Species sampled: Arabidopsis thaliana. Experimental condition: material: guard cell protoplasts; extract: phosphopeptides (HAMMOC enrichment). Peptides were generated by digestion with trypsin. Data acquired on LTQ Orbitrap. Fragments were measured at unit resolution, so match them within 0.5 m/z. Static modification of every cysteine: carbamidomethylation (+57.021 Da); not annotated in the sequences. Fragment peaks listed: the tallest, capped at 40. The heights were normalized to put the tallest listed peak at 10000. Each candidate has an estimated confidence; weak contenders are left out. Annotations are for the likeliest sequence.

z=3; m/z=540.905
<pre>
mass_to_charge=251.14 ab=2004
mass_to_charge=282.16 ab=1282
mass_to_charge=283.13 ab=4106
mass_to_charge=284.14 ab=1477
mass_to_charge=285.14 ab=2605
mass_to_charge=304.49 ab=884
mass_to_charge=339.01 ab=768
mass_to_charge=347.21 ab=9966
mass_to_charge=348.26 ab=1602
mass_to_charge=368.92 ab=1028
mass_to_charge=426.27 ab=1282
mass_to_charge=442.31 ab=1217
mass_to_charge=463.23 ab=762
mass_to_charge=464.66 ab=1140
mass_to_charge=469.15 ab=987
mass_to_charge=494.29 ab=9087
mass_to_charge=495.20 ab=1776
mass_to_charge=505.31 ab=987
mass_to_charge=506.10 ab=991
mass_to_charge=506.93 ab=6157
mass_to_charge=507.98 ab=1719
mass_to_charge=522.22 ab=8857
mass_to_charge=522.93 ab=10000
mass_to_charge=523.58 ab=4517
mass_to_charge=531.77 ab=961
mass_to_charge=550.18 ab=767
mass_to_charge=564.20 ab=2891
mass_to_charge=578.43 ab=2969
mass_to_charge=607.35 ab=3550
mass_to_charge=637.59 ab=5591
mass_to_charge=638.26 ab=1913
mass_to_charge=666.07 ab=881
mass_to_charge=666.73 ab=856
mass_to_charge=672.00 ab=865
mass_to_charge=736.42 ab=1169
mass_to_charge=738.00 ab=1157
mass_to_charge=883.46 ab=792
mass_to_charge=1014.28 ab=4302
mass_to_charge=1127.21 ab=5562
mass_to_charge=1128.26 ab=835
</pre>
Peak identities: y3 (347.21) | y4 (494.29) | y8 2+ (522.22) | b10 2+ (637.59) | b8 (1014.28) | y5 (607.35) | b5 (578.43) | b9 2+ (564.20) | a2 (251.14) | y4 iso1 (495.20) | y7 2+ (442.31) | y6 (736.42) | y6 2+ (368.92) | y5 2+ (304.49) | y11 2+ (672.00) | b11 2+ (666.73) | y7 (883.46) | a5 (550.18)
Rank 1: DYADLCFELFGDR [high, 99%]
Explained intensity: 53%
Backbone bonds with an ion: 8 of 12
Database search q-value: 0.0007
Order not shown by the fragments: D1-Y2, A3-L5, D12-R13